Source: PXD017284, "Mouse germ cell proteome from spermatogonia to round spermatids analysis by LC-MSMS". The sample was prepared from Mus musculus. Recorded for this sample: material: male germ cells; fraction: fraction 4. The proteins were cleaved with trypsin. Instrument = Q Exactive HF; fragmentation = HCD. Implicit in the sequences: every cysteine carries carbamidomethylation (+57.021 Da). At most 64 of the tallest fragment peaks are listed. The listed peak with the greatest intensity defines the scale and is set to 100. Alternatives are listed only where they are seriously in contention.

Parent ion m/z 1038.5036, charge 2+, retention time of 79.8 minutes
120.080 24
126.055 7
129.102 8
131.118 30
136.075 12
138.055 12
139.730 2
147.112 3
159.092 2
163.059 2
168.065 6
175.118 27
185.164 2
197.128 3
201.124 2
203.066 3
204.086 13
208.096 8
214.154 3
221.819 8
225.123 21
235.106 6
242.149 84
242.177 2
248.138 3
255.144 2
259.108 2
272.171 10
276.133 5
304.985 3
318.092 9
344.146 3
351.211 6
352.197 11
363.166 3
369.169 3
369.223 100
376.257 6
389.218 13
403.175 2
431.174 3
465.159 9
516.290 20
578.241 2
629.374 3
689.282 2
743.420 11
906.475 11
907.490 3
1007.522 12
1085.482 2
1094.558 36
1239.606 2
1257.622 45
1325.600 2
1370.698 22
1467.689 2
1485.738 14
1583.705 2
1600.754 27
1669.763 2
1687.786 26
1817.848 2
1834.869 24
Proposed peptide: LQFSN[+0.9840]DIYSTYNLFPPR (secure)
Modifications: deamidation on N5
Formula: C97H138N22O29
Calculated monoisotopic mass: 2075.0000 Da
Bond coverage: 15 of 16
Fragment matches:
120.080: imm F
136.075: imm Y
175.118: y1
203.066: int. SN[+0.9840]
214.154: a2
225.123: b2-NH3
235.106: int. FS
242.149: b2
248.138: int. QF-CO
255.144: y2-NH3
272.171: y2
276.133: int. QF
318.092: int. SN[+0.9840]D
344.146: int. N[+0.9840]DI
351.211: y3-H2O
352.197: y3-NH3
363.166: int. QFS
369.223: y3
389.218: b3
431.174: int. SN[+0.9840]DI
465.159: int. FSN[+0.9840]D
516.290: y4
629.374: y5
689.282: b6-NH3
743.420: y6
906.475: y7
1007.522: y8
1094.558: y9
1239.606: y10-H2O
1257.622: y10
1370.698: y11
1485.738: y12
1600.754: y13
1669.763: y14-H2O
1687.786: y14
1817.848: y15-NH3
1834.869: y15